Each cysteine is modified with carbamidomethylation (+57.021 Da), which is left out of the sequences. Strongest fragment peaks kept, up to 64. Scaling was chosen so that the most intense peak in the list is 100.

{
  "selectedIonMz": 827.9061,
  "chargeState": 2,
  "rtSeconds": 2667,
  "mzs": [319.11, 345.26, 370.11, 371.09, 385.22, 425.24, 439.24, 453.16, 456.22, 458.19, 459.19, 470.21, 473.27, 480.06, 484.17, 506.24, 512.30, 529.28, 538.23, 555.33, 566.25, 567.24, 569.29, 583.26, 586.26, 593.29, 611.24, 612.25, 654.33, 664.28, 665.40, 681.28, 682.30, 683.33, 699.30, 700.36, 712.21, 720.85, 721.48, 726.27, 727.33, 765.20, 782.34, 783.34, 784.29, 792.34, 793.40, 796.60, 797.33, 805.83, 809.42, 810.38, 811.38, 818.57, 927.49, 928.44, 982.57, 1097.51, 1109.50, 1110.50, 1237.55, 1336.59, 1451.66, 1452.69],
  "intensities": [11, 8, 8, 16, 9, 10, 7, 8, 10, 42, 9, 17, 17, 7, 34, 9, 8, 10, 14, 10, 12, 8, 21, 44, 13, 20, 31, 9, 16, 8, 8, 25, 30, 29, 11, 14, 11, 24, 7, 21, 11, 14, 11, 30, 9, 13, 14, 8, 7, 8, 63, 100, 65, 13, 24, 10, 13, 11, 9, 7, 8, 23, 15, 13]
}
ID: VDTNQDSLVHQVN[Deamidated]GK
Est. probability: 0.98
Molecular formula: C68H111N21O27; Intensity explained: 15%; Bond coverage: 8 of 14; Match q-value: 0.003; Protein match: TonB dependent receptor (MXAN_4559, Q1D3P6); Protein's organism: Myxococcus xanthus; Order not fixed by the main ion series: V1-D2, T3-Q5, S7-L8, V9-H10, G14-K15
Explained peaks: 319.11: y3; 529.28: y5-NH3; 555.33: b10++; 720.85: y13++; 782.34: y7; 982.57: y9; 1097.51: y10; 1109.50: b10; 1110.50: b10 13C; 1237.55: b11; 1336.59: b12; 1451.66: b13; 1452.69: b13 13C

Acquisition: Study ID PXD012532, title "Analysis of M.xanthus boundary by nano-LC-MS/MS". The specimen is from Myxococcus xanthus DK 1622. Sample conditions: strain: DK1622; material: colony cells from interaction zone; medium: CTT agar (1.5%); pairing: wild type with wild type (non-boundary); genotype: wild type. The digest was prepared with trypsin. The fragmentation method was CID, and the measurements were made on LTQ Orbitrap Velos. Expect fragment mass errors of up to 0.5 m/z.